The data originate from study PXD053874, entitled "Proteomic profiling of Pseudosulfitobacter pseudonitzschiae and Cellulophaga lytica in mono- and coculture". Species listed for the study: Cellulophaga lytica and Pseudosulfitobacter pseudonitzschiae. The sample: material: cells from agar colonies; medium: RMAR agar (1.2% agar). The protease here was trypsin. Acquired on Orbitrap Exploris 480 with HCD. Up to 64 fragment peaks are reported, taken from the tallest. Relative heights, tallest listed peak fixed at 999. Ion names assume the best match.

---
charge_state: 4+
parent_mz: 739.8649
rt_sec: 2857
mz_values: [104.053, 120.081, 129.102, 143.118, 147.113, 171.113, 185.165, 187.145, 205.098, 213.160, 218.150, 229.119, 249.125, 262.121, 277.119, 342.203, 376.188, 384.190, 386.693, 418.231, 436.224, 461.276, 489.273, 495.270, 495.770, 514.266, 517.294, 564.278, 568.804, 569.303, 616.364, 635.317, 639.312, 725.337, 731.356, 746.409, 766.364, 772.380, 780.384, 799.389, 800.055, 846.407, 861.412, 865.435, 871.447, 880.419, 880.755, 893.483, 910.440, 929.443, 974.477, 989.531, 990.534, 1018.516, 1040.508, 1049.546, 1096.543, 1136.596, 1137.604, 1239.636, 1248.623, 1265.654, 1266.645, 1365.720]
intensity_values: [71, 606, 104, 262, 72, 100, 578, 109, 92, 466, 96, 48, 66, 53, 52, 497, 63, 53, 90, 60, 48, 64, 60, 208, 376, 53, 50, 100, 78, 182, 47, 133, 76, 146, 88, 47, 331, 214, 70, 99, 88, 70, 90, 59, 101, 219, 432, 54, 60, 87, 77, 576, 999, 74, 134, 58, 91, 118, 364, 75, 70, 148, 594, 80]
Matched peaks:
104.053 → immonium M
120.081 → immonium F
129.102 → y(1)-H2O
143.118 → a(2)
147.113 → y(1)
171.113 → b(2)
218.150 → y(2)
262.121 → int. FGG
386.693 → y(8) 2+
436.224 → y(9) 2+
564.278 → y(6)
635.317 → y(7)
639.312 → y(13) 2+
725.337 → y(15) 2+
731.356 → y(21) 3+
772.380 → y(8)
780.384 → y(22) 3+
799.389 → y(23) 3+
846.407 → y(17) 2+
861.412 → y(25) 3+
871.447 → y(9)
880.419 → y(26) 3+
880.755 → y(26) 3+ 13C
910.440 → y(18) 2+
929.443 → y(27) 3+
974.477 → y(19) 2+
1018.516 → y(10)
1096.543 → y(21) 2+
1248.623 → b(12)-NH3
Sequence: GLFGGEGFIMQKLEGDGMAFVHAGGTMAK - 0.99
Modifications: none; Bonds covered: 18 of 28; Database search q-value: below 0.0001; Residues the ladder does not order: G1-L2, G5-E6, I9-M10, L13-E14, G15-D16, G17-A19, G24-M27